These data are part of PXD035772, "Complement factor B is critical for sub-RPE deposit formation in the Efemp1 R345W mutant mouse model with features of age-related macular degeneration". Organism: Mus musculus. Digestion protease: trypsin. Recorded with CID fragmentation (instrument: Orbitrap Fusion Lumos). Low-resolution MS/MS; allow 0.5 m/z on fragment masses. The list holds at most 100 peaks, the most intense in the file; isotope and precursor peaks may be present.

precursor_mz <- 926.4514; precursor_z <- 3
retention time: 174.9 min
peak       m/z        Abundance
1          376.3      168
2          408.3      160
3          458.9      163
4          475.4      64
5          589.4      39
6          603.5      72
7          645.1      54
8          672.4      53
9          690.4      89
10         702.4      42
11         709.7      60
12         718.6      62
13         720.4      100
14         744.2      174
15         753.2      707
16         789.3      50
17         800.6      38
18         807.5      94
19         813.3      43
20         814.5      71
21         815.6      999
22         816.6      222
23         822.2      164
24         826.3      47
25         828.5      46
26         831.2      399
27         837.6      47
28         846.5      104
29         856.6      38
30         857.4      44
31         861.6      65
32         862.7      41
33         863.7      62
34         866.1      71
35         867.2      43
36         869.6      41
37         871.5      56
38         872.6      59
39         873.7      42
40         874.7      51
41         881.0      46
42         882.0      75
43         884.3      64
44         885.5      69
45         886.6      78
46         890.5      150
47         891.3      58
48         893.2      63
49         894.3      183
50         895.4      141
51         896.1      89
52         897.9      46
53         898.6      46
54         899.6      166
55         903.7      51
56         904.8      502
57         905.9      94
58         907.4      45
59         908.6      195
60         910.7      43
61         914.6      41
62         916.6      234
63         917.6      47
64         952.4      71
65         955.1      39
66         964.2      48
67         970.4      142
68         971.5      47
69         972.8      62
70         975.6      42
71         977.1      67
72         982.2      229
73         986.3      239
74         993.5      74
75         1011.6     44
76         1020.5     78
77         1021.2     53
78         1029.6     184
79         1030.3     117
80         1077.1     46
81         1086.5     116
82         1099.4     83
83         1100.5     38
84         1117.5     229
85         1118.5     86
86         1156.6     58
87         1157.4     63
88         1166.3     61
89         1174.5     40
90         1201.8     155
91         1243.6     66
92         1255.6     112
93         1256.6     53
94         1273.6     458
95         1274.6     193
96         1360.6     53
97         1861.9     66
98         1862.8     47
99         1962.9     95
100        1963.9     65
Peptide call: STEEC(+57.02)LSYFGVSETTGLTPDQVK(+229.16) (99%)
Mods: carbamidomethylation on C5 and a TMT 6/10/11-plex tag on K23; Elemental formula: C117[13C]4H190N27[15N]O44S; Calculated monoisotopic mass: 2776.3316 Da; Precursor error: +0.3 ppm; Source protein: Sarcoplasmic/endoplasmic reticulum calcium ATPase 1 (Atp2a1, Q8R429); Order not fixed by the main ion series: S1-E4, C5-L6
Marked peaks: y1 = 376.3 | y5++ = 408.3 | y6++ = 458.9 | y2 = 475.4 | y3 = 603.5 | y10++ = 645.1 | b6-H2O = 702.4 | y11++ = 709.7 | y4 = 718.6 | b6 = 720.4 | y12-H2O++ = 744.2 | y12++ = 753.2 | b7-H2O = 789.3 | b7 = 807.5 | y5 = 815.6 | y5 M+1 = 816.6 | y14-H2O++ = 822.2 | y14++ = 831.2 | b15++ = 846.5 | y6-H2O = 898.6 | y6-NH3 = 899.6 | y15++ = 904.8 | y6 = 916.6 | y6 M+1 = 917.6 | b8-H2O = 952.4 | b8 = 970.4 | b8 M+1 = 971.5 | b18++ = 982.2 | y16++ = 986.3 | y7-H2O = 1011.6 | y7 = 1029.6 | y18-H2O++ = 1077.1 | y18++ or y8 = 1086.5 | b9-H2O = 1099.4 | b9-H2O M+1 = 1100.5 | b9 = 1117.5 | b9 M+1 = 1118.5 | b10-H2O = 1156.6 | y19++ = 1166.3 | b10 = 1174.5 | b22++ = 1201.8 | b11-H2O = 1255.6 | b11-H2O M+1 = 1256.6 | b11 = 1273.6 | b11 M+1 = 1274.6 | b12 = 1360.6 | b17 = 1861.9 | b17 M+1 = 1862.8 | b18 = 1962.9 | b18 M+1 = 1963.9